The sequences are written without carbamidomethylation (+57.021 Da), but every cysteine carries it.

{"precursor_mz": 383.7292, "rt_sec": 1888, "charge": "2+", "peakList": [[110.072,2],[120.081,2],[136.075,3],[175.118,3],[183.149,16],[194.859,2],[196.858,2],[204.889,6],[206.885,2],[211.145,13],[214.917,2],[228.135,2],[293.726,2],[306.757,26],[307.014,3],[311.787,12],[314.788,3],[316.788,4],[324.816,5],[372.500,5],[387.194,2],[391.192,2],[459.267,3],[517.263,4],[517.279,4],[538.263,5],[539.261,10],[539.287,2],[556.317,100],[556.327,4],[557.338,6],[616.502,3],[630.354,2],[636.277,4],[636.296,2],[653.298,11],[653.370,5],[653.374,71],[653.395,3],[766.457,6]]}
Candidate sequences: {"LPPNAVR": "60%", "LPPGAGVR": "30%"}
More than one peptide fits the precursor and some of the fragments.
Matched peaks for the first candidate: 175.118 is y1; 459.267 is y4; 556.317 is y5; 653.374 is y6; 211.145 is b2; 539.287 is y5-NH3; 183.149 is a2; 766.457 is parent

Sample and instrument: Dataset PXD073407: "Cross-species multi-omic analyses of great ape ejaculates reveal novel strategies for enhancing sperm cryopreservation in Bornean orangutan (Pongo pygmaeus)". Species listed for the study: Pan troglodytes and Pongo pygmaeus. Recorded for this sample: material: sperm cells. Enzyme: trypsin. Spectra from Orbitrap Fusion.